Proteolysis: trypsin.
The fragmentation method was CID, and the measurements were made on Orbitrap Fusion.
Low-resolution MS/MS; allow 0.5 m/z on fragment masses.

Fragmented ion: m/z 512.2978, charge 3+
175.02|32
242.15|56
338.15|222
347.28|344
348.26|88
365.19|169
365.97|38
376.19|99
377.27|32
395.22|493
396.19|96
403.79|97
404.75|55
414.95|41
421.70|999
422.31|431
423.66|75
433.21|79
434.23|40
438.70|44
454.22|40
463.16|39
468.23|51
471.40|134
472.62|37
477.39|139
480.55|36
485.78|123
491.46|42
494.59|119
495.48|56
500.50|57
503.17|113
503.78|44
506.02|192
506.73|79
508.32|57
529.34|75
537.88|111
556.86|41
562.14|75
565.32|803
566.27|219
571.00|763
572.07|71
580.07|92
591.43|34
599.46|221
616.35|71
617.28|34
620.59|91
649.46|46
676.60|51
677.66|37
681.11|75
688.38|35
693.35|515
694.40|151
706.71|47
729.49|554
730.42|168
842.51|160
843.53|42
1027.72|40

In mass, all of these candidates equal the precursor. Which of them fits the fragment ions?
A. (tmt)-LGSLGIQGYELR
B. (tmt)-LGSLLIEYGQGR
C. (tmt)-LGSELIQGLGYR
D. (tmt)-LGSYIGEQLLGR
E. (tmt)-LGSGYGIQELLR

(tmt)-LGSELIQGLGYR, choice C. Matched b and y ions per candidate: 3 for A, 3 for B, 12 for C, 1 for D and 2 for E.

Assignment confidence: confident
Fragment annotation:
175.02  y1
338.15  y2
347.28  y6^2
365.19  b5^2
395.22  y3
396.19  y3 M+1
403.79  y7^2
421.70  b6^2
485.78  b7^2
508.32  y4
565.32  y5
566.27  y5 M+1
571.00  b9^2
599.46  b10^2
616.35  b4
617.28  b4 M+1
693.35  y6
694.40  y6 M+1
729.49  b5
730.42  b5 M+1
842.51  b6
843.53  b6 M+1
1027.72  b8